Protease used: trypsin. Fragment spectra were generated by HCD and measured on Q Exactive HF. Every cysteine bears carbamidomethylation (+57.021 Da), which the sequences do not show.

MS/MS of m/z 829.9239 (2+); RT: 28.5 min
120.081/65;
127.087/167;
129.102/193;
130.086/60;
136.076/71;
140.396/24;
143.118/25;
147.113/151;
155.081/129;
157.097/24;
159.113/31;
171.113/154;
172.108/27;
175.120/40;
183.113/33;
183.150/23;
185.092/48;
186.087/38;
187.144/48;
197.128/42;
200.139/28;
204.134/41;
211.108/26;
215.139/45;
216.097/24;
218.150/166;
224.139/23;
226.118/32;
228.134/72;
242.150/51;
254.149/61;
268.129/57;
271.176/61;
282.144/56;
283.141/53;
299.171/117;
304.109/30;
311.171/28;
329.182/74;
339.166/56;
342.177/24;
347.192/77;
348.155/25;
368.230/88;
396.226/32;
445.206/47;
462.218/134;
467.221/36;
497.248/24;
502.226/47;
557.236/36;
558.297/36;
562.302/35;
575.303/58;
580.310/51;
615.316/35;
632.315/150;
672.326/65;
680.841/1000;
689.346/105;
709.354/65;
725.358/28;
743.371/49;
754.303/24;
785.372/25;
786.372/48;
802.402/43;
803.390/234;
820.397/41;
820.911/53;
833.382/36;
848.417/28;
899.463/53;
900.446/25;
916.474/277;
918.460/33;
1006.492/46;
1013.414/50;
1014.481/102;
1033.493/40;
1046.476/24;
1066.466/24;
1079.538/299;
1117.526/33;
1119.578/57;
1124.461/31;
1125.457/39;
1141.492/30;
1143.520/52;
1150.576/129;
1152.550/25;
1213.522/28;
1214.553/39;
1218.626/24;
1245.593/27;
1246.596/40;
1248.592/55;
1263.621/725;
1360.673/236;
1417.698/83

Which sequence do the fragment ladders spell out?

The uncharged mass of the precursor at m/z 829.9239 (2+) is 1657.833 Da.

Beginning at water plus a proton (19.018), read the y ions from the C-terminus:
y1 147.113: +128.095 = K
y2 218.150: +71.037 = A
y3 347.192: +129.042 = E
y4 462.218: +115.026 = D
y5 575.303: +113.085 = L/I
y6 689.346: +114.043 = N
y7 803.390: +114.044 = N
y8 916.474: +113.084 = L/I
y9 1079.538: +163.064 = Y
y10 1150.576: +71.038 = A
y11 1263.621: +113.045 = P(+15.99)
y12 1360.673: +97.052 = P
y13 1417.698: +57.025 = G
What is left from the last y ion to MH+: 241.14 = possibly L/I + Q

In the b series, reading runs from the N-terminus and begins at a proton (1.007):
b2 171.113: +170.106 = possibly A + V, or G + L/I
b3 242.150: +71.037 = A
b4 299.171: +57.021 = G
b5 396.226: +97.055 = P
b7 580.310: +184.084 = possibly P + S
b8 743.371: +163.061 = Y

Sequence with mass gaps: [170.106 Da]AGPP(ox)AYLNNLDEAK. Mass does not tell L from I, so L stands for either.

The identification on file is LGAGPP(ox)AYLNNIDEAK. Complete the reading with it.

- LG: calculated 170.106, observed 170.106
Whole peptide: calculated 1657.831 Da, measured 1657.833.

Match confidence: 90%
Fragment annotation: 127.087 (internal GP-CO) | 129.102 (y1-H2O) | 130.086 (y1-NH3) | 136.076 (immonium Y) | 143.118 (a2) | 147.113 (y1) | 155.081 (internal GP) | 157.097 (internal P(ox)A-CO) | 171.113 (b2) | 183.113 (internal PP(ox)-CO) | 185.092 (internal P(ox)A) | 186.087 (internal GAG) | 200.139 (y2-H2O) | 211.108 (internal PP(ox)) | 218.150 (y2) | 224.139 (b3-H2O) | 226.118 (internal AGP) | 228.134 (internal LN) | 242.150 (b3) | 268.129 (internal GPP(ox)) | 271.176 (a4) | 282.144 (internal PP(ox)A) | 283.141 (internal GAGP) | 299.171 (b4) | 329.182 (y3-H2O) | 339.166 (internal AGPP(ox)) | 342.177 (internal LNN) | 347.192 (y3) | 348.155 (internal P(ox)AY) | 368.230 (a5) | 396.226 (b5) | 445.206 (internal PP(ox)AY) | 462.218 (y4) | 562.302 (b7-H2O) | 575.303 (y5) | 580.310 (b7) | 632.315 (y11 2+) | 672.326 (y6-NH3) | 680.841 (y12 2+) | 689.346 (y6) | 709.354 (y13 2+) | 725.358 (b8-H2O) | 743.371 (b8) | 785.372 (y7-H2O) | 803.390 (y7) | 820.911 (prec-H2O 2+) | 916.474 (y8) | 1079.538 (y9) | 1150.576 (y10) | 1246.596 (y11-NH3) | 1263.621 (y11) | 1360.673 (y12) | 1417.698 (y13)